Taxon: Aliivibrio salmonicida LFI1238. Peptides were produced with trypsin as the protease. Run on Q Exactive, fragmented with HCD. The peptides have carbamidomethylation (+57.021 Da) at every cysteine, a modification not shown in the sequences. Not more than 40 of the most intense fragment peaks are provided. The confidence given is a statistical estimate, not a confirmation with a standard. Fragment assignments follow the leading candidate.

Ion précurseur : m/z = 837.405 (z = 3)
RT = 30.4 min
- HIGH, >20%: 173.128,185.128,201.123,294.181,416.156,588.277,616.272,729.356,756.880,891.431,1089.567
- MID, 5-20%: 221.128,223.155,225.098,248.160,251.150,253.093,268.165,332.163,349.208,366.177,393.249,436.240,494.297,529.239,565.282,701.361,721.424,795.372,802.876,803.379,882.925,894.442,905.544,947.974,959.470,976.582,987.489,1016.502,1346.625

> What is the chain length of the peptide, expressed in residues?
Number of residues: 22.

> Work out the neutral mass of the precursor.
2509.193 Da, calculated as (m/z − 1.00728) × 3.

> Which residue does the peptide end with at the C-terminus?
Lysine, written K.

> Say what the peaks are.
a2: 173.128
b2: 201.123
internal HI-CO: 223.155
internal DH-CO: 225.098
y2: 248.160
internal HI: 251.150
internal DH: 253.093
internal IPG: 268.165
y3: 349.208
internal DHI: 366.177
internal YDH: 416.156
y4: 436.240
internal IYDH: 529.239
y5: 565.282
a5: 588.277
b5: 616.272
a6: 701.361
b6: 729.356
y13^2: 756.880
y7: 795.372
y16-NH3^2: 882.925
y16^2: 891.431
y8: 894.442
y17^2: 947.974
y18^2: 1016.502

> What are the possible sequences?
SIYDHIPGDGREYIVTEESTTK, confident, 99%
Probably co-isolated: IAM[+15.9949]PHARPEDGVNEAALQVTVFK [z=3] - b2 185.128, y2 294.181, b3 332.163, y3 393.249, y4 494.297, y6 721.424, y8 905.544, y9 976.582